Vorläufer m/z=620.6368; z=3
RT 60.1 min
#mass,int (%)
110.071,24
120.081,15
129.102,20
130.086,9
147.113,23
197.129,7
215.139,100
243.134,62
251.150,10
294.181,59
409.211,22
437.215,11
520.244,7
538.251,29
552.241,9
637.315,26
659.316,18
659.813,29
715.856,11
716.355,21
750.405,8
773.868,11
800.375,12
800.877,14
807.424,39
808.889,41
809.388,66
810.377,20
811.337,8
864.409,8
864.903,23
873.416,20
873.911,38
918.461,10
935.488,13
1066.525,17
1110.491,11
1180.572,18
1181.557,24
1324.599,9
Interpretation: LEADLHN[+0.9840]MQGLVEDFK
Est. probability: 0.85
Other possibilities: LEADLHNMQGLVEDFK at M+1 (0.05)
The 1 Da shift has two readings: isotope or deamidation.
Error: +6.2 ppm; Explained intensity: 82%; Precursor neutral mass: 1858.889 Da
Matched peaks, assuming the first:
ion	m/z
immonium H	110.07
immonium F	120.08
y1-H2O	129.10
y1-NH3	130.09
y1	147.11
a2	215.14
b2	243.13
int(LH)	251.15
y2	294.18
y3	409.21
int(ADLH)	437.22
y4-H2O	520.24
y4	538.25
y5	637.32
y11++	659.81
y12++	716.36
y6	750.41
y13++	773.87
y14-H2O++	800.38
y14-NH3++	800.88
y7	807.42
y14++	809.39
y15-H2O++	864.90
y15++	873.91
y8-NH3	918.46
y8	935.49
y9	1066.53
b10	1110.49
y10	1181.56

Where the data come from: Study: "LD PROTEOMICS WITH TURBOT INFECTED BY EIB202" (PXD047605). Organism: Scophthalmus maximus. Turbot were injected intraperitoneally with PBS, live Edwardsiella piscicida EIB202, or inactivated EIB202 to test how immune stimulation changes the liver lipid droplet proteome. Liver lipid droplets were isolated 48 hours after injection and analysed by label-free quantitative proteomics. The peptides result from digestion with trypsin. These are HCD spectra acquired on Q Exactive HF.